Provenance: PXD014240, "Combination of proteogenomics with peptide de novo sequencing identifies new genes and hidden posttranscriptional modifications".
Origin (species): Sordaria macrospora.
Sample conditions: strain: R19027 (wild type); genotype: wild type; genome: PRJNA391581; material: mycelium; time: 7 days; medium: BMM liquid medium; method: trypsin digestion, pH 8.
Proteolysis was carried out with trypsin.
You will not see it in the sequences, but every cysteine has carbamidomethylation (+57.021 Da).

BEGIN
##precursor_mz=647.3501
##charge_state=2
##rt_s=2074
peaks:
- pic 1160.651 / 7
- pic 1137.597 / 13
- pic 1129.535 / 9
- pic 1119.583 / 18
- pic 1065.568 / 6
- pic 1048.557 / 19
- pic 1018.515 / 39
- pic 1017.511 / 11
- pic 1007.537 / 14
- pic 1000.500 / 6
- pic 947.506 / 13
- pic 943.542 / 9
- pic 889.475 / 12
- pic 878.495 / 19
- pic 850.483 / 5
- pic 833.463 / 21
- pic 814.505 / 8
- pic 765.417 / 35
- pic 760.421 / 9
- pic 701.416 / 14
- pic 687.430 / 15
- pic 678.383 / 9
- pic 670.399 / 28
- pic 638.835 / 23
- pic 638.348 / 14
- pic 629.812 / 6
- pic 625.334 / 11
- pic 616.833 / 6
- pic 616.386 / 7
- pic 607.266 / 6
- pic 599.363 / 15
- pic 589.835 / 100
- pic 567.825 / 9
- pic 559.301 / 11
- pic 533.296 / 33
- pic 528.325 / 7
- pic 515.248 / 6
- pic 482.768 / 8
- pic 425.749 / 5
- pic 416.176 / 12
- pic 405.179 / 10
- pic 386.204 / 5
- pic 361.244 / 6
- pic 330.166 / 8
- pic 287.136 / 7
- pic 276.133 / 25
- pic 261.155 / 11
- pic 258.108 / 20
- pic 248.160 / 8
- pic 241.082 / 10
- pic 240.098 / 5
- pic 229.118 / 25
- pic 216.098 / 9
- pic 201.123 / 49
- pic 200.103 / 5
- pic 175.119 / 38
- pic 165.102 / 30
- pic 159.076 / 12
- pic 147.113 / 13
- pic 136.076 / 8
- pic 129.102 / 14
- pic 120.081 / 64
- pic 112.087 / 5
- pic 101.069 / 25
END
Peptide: DITNYAATIRR (confidence 99%)
Modifications: none
Molecular formula: C55H92N18O18
Calculated mass: 1292.6837 Da
Precursor error: +1.5 ppm
Bonds covered: 7 of 10
Protein: S-adenosyl-L-methionine-dependent methyltransferase (SMACR_09155, A0A8S8ZG61)
Location: 339-349
Observed mass: 1292.686 Da
Peak labels: 175.12: y1, 616.39: y5, 687.43: y6, 850.48: y7, 425.75: y7^2, 482.77: y8^2, 1065.57: y9, 533.30: y9^2, 589.84: y10^2, 229.12: b2, 330.17: b3, 607.27: b5, 1119.58: b10, 528.33: y4-NH3, 599.36: y5-NH3, 670.40: y6-NH3, 833.46: y7-NH3, 947.51: y8-NH3, 1048.56: y9-NH3, 1160.65: y10-H2O, 201.12: a2, 638.35: prec-H2O^2, 638.84: prec-NH3^2, 216.10: internal-TN, 112.09: imm. R-NH3, 136.08: imm. Y